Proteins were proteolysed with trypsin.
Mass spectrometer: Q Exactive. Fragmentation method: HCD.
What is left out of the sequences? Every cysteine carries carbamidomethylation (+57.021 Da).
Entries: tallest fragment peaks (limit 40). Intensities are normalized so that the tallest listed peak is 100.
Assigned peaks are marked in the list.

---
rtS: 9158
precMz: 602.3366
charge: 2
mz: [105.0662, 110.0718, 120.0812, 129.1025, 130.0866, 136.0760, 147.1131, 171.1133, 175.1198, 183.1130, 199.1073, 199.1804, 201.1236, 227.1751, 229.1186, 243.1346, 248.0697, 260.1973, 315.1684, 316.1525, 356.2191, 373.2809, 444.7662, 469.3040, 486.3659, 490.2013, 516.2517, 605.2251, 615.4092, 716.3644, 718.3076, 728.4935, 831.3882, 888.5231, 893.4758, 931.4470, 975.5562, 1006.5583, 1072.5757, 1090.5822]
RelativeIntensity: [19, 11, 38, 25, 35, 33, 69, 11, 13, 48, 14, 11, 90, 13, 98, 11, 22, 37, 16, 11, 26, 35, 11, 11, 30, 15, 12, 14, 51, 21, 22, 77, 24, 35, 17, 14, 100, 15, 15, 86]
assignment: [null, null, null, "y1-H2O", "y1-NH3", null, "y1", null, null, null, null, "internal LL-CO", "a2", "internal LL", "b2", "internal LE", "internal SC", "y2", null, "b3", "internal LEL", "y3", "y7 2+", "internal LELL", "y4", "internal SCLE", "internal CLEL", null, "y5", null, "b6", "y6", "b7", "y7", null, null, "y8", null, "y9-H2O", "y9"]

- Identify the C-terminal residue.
  Lysine (K).

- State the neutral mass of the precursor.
  The neutral mass is 1202.659 Da, from (m/z − 1.00728) × 2.

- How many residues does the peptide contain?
  10 residues long.

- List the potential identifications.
  LDSCLELLIK - almost certain, 99%

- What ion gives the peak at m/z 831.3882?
  For m/z 831.3882, the assignment is b7: the first 7 residues (LDSCLEL), charge 1+.